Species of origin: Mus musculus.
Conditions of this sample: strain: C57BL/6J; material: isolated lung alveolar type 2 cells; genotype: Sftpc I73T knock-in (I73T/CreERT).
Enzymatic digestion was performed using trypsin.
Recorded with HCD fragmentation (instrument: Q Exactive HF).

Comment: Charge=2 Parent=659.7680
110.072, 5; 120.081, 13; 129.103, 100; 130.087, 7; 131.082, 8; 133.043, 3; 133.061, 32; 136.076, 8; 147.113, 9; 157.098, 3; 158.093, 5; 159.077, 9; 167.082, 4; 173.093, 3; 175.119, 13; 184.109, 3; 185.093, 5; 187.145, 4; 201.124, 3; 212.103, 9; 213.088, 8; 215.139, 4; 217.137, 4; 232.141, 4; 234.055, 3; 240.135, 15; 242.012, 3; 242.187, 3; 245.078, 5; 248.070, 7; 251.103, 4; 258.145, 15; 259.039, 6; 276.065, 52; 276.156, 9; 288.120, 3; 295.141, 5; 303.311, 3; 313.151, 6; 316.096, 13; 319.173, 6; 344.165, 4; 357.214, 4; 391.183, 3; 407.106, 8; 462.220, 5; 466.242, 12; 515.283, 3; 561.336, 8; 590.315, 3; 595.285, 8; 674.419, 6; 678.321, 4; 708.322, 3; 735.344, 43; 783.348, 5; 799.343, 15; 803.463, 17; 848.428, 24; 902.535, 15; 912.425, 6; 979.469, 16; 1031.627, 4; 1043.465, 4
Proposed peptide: DC[Carbamidomethyl]MLGM[Oxidation]EFSGR
Conf.: firm, 99%
Molecular formula: C52H83N15O19S3
Calculated mass: 1317.5152 Da
Explained intensity: 38%
Bonds covered: 8 of 10
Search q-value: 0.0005
From protein: Fatty acid synthase (Fasn, P19096)
Position in protein: 1589-1599
Taxon: Mus musculus
Order not fixed by the main ion series: D1-C2, G5-M6
Labelled peaks: {"175.12": "y1", "232.14": "y2", "319.17": "y3", "466.24": "y4", "595.29": "y5", "799.34": "y7", "912.43": "y8", "1043.47": "y9", "276.07": "b2", "407.11": "b3", "158.09": "y1-NH3", "678.32": "y6-CH4SO", "735.34": "y7-CH4SO", "848.43": "y8-CH4SO", "979.47": "y9-CH4SO", "248.07": "a2", "120.08": "immonium F", "133.04": "immonium C(cam)"}